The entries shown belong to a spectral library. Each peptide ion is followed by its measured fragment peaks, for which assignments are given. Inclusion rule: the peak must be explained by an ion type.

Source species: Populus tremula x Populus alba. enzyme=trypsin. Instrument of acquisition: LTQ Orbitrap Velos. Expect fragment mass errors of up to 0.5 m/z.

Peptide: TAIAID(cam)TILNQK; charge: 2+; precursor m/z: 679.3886
  258.18 129 <a3 or y2-NH3>
  275.17 99 <y2>
  357.27 185 <b4>
  389.23 999 <y3>
  390.27 150 <y3 13C>
  470.40 165 <b5>
  502.30 372 <y4>
  642.44 192 <b6>
  716.58 130 <y6>
  725.44 107 <b7-H2O>
  743.53 91 <b7>
  856.60 184 <b8>
  857.62 130 <b8 13C>
  888.59 515 <y7>
  889.66 233 <y7 13C>
  969.71 689 <b9>
  970.68 257 <b9 13C>
  1001.68 219 <y8>
  1002.66 165 <y8 13C>
  1072.72 236 <y9>
How sure: probable, 90%